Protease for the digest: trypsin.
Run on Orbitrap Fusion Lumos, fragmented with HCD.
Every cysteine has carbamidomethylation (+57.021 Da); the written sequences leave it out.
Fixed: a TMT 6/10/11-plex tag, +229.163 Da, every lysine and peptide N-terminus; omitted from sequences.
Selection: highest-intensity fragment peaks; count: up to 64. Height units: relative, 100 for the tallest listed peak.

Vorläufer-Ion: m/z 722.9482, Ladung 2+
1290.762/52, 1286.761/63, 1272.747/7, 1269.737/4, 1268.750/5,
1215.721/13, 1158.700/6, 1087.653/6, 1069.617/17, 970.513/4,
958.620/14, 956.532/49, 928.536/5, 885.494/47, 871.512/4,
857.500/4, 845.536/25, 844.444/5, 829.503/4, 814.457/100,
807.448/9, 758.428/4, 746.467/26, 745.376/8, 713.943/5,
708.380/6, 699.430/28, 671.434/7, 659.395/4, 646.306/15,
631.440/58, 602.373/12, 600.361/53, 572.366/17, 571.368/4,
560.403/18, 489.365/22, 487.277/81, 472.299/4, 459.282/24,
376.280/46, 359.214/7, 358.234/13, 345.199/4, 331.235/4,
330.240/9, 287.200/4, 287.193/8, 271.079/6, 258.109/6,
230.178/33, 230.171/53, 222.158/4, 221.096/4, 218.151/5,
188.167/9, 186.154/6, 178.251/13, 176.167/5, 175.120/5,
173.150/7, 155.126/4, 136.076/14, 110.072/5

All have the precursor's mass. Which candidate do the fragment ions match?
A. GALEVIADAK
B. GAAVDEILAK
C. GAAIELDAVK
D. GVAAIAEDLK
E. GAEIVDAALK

Select E (GAEIVDAALK). How many b and y ions does each candidate match? 10 for A, 9 for B, 6 for C, 7 for D and 17 for E.

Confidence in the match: 99%
Annotated peaks: 230.171 = cleaved tag, 258.109 = int. DAA, 287.193 = b1, 330.240 = a2, 358.234 = b2, 376.280 = y1, 459.282 = a3, 487.277 = b3, 489.365 = y2, 560.403 = y3, 572.366 = a4, 600.361 = b4, 631.440 = y4, 671.434 = a5, 699.430 = b5, 713.943 = prec-H2O^2, 746.467 = y5, 814.457 = b6, 845.536 = y6, 857.500 = a7, 885.494 = b7, 928.536 = a8, 956.532 = b8, 958.620 = y7, 1069.617 = b9, 1158.700 = y9